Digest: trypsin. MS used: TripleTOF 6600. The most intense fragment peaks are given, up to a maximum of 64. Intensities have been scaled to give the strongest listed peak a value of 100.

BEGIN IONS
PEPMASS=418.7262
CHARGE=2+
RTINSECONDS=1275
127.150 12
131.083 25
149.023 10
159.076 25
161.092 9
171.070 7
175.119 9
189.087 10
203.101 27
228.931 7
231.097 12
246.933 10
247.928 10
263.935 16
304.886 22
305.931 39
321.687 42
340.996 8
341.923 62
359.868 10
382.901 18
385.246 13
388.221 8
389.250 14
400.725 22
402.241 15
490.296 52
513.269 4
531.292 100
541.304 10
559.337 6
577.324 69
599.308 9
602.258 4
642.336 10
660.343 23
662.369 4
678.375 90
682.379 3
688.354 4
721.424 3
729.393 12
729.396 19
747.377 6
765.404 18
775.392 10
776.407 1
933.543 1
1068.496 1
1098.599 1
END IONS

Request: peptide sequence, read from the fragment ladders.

The neutral mass calculated from the precursor m/z 418.7262 and charge 2+ is 835.438 Da.

The y ladder begins at 19.018 (water plus a proton) and is read from the C-terminus:
y1 175.119: +156.101 = R
y3 389.250: +214.131 = a gap consistent with L/I + T
y4 490.296: +101.046 = T
y5 577.324: +87.028 = S
y6 678.375: +101.051 = T
y7 765.404: +87.029 = S
Whole peptide (MH+) minus the last y ion: 71.04 = A

The steps fix ASTST[214.131 Da]R, where a mass stands for residues that they leave open.

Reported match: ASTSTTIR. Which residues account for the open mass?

The gap of 214.131 is TI, calculated 214.132.
Peptide mass: 835.440 Da (calculated).

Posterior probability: 99%
Matched peaks: 678.375: y6+, 577.324: y5+, 490.296: y4+, 159.076: b2+, 131.083: a2+, 765.404: y7+, 389.250: y3+, 175.119: y1+